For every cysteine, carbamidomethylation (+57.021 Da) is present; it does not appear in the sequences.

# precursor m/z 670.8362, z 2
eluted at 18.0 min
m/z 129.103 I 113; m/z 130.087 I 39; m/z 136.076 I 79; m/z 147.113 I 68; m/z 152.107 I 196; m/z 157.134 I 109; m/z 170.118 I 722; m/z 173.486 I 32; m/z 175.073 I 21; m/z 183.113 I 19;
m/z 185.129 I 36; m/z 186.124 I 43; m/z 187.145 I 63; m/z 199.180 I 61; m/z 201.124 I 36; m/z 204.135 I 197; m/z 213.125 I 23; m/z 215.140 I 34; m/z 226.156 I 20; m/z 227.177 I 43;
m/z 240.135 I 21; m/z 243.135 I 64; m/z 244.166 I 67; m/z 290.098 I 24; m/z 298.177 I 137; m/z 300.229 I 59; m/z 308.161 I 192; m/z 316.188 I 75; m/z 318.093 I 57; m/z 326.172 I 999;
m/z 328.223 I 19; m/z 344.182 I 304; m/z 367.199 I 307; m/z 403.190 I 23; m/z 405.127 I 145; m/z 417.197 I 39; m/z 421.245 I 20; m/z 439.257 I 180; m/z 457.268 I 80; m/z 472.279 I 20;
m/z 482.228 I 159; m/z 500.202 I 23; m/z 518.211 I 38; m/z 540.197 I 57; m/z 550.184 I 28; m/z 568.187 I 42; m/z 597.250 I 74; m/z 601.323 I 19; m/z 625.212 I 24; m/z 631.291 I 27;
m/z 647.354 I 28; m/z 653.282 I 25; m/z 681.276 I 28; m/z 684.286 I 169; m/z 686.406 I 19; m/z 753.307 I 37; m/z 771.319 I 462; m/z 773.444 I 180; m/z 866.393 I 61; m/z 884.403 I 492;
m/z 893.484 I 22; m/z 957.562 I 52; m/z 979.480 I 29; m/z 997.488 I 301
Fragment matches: 147.113 (y1 +K) | 204.135 (y2 +G) | 367.199 (y3 +Y) | 482.228 (y4 +D) | 597.250 (y5 +D) | 684.286 (y6 +S) | 771.319 (y7 +S) | 884.403 (y8 +L) | 997.488 (y9 +I) | 344.182 (b2 +EK(hib)) | 457.268 (b3 +I) | 129.103 (y1-H2O) | 130.087 (y1-NH3) | 186.124 (y2-H2O) | 753.307 (y7-H2O) | 866.393 (y8-H2O) | 979.480 (y9-H2O) | 326.172 (b2-H2O) | 439.257 (b3-H2O) | 316.188 (a2) | 175.073 (internal SS) | 183.113 (internal LS-H2O) | 199.180 (internal IL-CO) | 201.124 (internal LS) | 227.177 (internal IL) | 290.098 (internal SSD) | 300.229 (internal K(hib)I-CO) | 318.093 (internal SDD) | 328.223 (internal K(hib)I) | 405.127 (internal SSDD) | 136.076 (immonium Y)
Peptide call: EK(hib)ILSSDDYGK
Estimated probability: 90%
Alternative assignments: none found
Modifications: hydroxyisobutyrylation on K2
Monoisotopic mass: 1339.6507 Da
Precursor error: +5.3 ppm
Cleavages seen: 9 of 10
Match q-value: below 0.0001
Protein match: Spectrin beta chain, non-erythrocytic 1 (Sptbn1, Q62261)
Residues: 658-668
Organism: Mus musculus

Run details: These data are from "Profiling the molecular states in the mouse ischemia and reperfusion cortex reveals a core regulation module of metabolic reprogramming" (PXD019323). Biological source: Mus musculus. Brain tissue lysed in 8 M urea, reduced, alkylated, trypsin digested; lactylpeptides enriched with pan anti-lactyllysine antibody beads; nanoLC (EASY-nLC 1000, 15 cm C18) on Q Exactive Plus, DDA top 12. The protease here was trypsin. Peptides were fragmented with HCD and the spectra were recorded on Q Exactive Plus.